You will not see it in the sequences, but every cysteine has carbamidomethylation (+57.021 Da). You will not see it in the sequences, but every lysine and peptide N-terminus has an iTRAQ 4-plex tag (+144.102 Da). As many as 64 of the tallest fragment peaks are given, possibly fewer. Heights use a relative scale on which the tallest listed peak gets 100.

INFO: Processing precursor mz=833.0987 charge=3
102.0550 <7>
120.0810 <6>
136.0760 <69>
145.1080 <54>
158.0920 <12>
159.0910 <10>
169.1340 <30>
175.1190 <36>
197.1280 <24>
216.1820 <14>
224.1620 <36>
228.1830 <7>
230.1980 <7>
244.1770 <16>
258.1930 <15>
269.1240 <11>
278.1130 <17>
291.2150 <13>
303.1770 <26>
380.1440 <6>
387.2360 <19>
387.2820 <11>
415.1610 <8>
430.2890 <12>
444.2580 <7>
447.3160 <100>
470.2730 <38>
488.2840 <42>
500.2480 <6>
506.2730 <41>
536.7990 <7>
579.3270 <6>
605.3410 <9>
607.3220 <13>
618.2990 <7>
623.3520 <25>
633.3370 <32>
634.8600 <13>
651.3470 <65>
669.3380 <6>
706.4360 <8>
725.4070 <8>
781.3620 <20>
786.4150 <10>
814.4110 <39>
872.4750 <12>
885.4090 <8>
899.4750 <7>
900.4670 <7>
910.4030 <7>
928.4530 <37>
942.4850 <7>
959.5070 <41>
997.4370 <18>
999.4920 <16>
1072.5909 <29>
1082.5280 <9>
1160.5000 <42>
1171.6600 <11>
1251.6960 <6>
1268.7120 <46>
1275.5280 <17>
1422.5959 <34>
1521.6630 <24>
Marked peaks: 102.0550 is imm E, 120.0810 is imm F, 136.0760 is imm Y, 145.1080 is intact tag, 158.0920 is y1-NH3+, 169.1340 is PV-CO internal, 175.1190 is y1+, 197.1280 is PV internal, 224.1620 is y2++, 230.1980 is a1+, 258.1930 is b1+, 278.1130 is YN internal, 387.2360 is b2+, 430.2890 is y2-NH3+, 447.3160 is y2+, 470.2730 is b3-H2O+, 488.2840 is b3+, 536.7990 is y7++, 623.3520 is a4+, 633.3370 is b4-H2O+, 634.8600 is y9++, 651.3470 is b4+, 725.4070 is y4+, 786.4150 is a5+, 814.4110 is b5+, 872.4750 is y5+, 928.4530 is b6+, 942.4850 is y6-NH3+, 959.5070 is y6+, 999.4920 is b7+, 1072.5909 is y7+, 1082.5280 is b8-H2O+, 1171.6600 is y8+, 1251.6960 is y9-NH3+, 1268.7120 is y9+
Best match: LETYYNATEPVISFYDKR (confidence 99%)
PTMs: only the fixed ones | Monoisotopic mass: 2496.2780 Da | Precursor mass error: -1.5 ppm | Intensity explained: 70% | Bond coverage: 15 of 17 | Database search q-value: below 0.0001 | Protein match: Adenylate kinase isoenzyme 1 (Ak1, Q9R0Y5) | Taxon: Mus musculus

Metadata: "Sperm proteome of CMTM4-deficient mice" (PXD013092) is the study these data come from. Origin (species): Mus musculus. The sample: material: sperm; itraq mix: Cmtm4 knockout and wild type. The proteins had been digested by trypsin. The data come from Q Exactive.